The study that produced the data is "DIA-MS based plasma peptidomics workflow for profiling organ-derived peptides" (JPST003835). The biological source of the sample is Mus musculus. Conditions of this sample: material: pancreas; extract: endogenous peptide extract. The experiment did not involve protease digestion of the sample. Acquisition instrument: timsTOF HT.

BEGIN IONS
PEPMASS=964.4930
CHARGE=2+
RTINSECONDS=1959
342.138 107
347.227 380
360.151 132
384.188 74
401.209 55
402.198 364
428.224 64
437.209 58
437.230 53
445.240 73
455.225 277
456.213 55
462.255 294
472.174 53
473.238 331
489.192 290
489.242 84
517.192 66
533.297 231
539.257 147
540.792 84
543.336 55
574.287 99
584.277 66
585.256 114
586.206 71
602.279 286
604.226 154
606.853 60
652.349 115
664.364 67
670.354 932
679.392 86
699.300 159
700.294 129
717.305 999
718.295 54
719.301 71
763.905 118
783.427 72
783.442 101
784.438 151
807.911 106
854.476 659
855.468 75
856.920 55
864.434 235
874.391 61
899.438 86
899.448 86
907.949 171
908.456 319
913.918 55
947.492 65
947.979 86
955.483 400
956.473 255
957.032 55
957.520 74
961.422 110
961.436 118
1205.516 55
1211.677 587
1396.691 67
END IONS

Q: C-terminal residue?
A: Leucine or isoleucine, i.e. L/I.

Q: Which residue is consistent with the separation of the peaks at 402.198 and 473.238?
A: Gap: 71.040 | Match: alanine (A) | Residue mass: 71.037

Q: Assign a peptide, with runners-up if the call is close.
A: ISNSAEDPFIAIHADSKL [99%]

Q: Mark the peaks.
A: {"y_3": 347.23, "y_4": 462.26, "y_5": 533.30, "y_6": 670.35, "y_7": 783.44, "y_8": 854.48, "y_11": 1211.68, "y_14^2+": 763.91, "y_16^2+": 864.43, "y_17^2+": 907.95, "b_4": 402.20, "b_5": 473.24, "b_6": 602.28, "b_7": 717.31, "b_9": 961.42, "y_6-18": 652.35, "y_17-17^2+": 899.44, "b_4-18": 384.19, "b_5-18": 455.23, "b_5-17": 456.21, "b_6-18": 584.28, "b_6-17": 585.26, "b_7-18": 699.30, "a_5": 445.24, "a_6": 574.29, "precursor-18^2+": 955.48, "internal SNSA": 360.15, "internal PFIAIH": 679.39, "y_17^2+ 13C": 908.46}

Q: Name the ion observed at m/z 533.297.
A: The signal at m/z 533.297 is annotated y_5: the last 5 residues (ADSKL), charge 1+.

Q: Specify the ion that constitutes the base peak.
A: What appears at m/z 717.305 is b_7, namely the first 7 residues (ISNSAED), charge 1+.